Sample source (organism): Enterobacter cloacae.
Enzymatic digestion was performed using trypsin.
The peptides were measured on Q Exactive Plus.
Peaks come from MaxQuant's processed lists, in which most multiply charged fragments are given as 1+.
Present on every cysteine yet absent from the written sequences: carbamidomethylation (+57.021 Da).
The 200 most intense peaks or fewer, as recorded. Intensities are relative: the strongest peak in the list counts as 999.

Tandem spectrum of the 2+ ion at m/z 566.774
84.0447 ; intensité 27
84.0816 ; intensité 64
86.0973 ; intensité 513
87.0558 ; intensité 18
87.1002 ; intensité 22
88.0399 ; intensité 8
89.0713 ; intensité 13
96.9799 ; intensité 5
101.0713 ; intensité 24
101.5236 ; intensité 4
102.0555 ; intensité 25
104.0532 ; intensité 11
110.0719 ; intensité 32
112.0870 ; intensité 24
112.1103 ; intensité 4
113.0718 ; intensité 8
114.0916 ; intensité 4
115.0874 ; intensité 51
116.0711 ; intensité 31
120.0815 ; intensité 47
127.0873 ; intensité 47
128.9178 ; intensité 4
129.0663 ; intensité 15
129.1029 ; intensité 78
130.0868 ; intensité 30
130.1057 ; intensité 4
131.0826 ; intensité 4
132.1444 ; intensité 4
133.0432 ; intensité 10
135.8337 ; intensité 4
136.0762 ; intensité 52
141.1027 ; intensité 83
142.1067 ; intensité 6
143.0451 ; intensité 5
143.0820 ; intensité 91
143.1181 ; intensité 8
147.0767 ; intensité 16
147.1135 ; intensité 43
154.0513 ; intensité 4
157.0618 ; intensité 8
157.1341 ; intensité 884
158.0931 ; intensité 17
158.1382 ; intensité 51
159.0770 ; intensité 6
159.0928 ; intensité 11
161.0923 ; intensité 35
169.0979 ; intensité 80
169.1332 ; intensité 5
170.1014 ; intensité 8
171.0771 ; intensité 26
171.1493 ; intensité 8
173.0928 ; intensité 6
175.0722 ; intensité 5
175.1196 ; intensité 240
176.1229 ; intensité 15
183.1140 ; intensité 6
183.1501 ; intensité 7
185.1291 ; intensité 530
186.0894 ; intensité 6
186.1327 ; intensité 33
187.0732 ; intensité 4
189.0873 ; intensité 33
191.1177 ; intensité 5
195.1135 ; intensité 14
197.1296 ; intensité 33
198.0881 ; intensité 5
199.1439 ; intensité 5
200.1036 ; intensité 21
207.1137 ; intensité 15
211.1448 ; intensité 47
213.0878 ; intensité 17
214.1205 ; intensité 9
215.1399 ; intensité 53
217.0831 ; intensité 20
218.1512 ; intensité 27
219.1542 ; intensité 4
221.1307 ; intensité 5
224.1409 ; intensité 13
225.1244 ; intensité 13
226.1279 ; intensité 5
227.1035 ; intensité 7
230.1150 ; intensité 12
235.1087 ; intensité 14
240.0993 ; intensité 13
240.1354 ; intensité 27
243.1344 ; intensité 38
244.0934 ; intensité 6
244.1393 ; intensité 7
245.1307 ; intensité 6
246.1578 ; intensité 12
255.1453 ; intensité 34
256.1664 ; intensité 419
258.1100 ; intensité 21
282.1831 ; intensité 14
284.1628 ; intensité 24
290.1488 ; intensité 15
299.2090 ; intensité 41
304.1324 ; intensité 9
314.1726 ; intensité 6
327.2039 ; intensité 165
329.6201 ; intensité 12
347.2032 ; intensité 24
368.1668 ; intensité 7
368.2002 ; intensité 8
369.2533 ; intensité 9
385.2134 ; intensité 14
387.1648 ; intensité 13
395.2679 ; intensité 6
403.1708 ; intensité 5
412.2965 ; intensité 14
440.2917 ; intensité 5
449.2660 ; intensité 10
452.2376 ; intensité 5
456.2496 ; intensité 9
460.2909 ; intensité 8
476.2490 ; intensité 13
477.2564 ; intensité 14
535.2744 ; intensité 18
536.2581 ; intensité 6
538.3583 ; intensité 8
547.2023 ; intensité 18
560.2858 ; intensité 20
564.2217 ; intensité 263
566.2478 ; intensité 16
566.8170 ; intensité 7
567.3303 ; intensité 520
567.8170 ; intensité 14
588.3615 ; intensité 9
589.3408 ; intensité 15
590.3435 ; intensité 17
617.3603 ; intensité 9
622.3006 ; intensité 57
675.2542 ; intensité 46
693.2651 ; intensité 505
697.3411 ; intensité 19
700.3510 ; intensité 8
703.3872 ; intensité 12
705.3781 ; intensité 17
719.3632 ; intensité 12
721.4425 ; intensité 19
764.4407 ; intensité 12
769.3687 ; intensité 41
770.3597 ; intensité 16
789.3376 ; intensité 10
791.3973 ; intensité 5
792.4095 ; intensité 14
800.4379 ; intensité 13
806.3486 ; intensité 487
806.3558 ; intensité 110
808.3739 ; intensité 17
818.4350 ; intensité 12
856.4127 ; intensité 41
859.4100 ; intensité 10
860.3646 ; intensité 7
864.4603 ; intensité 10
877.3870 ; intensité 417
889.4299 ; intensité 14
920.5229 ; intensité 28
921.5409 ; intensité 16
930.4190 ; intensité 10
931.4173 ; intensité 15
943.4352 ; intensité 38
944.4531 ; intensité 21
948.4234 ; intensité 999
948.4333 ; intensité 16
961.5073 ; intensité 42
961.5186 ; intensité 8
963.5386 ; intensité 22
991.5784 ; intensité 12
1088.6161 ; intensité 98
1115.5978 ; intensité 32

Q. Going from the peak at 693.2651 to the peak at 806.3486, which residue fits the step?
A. It works out to 113.0835, which fits leucine or isoleucine (L/I) (residue mass 113.0841).

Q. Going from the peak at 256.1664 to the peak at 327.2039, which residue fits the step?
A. A residue mass of 71.0371, that of alanine (A), matches the observed gap of 71.0375.

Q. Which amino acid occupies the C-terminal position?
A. That is arginine (R).

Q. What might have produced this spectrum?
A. AIAALECNDR
Probability: 0.99
Competing matches: none

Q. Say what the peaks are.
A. 84.0447 (imm. E-H2O); 86.0973 (imm. L/I); 87.0558 (imm. N); 87.1002 (imm. L/I iso1); 88.0399 (imm. D); 102.0555 (imm. E); 112.0870 (imm. R-NH3); 115.0874 (internal AA-CO); 133.0432 (imm. C(cam)); 143.0820 (internal AA); 157.1341 (a2+); 158.0931 (y1-NH3+); 158.1382 (a2+ iso1); 175.1196 (y1+); 176.1229 (y1+ iso1); 185.1291 (b2+); 186.1327 (b2+ iso1); 215.1399 (internal LE-CO); 225.1244 (internal LE-H2O); 226.1279 (internal LE-H2O iso1); 243.1344 (internal LE); 244.1393 (internal LE iso1); 256.1664 (b3+); 290.1488 (y2+); 299.2090 (a4+); 314.1726 (internal ALE); 327.2039 (b4+); 369.2533 (internal IAAL); 387.1648 (y3-NH3+); 412.2965 (a5+); 440.2917 (b5+); 564.2217 (y4+); 675.2542 (y5-H2O+); 693.2651 (y5+); 806.3486 (y6+); 860.3646 (y7-NH3+); 877.3870 (y7+); 930.4190 (y8-H2O+); 948.4234 (y8+)

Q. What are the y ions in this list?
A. y1, y2, y4, y5, y6, y7 and y8.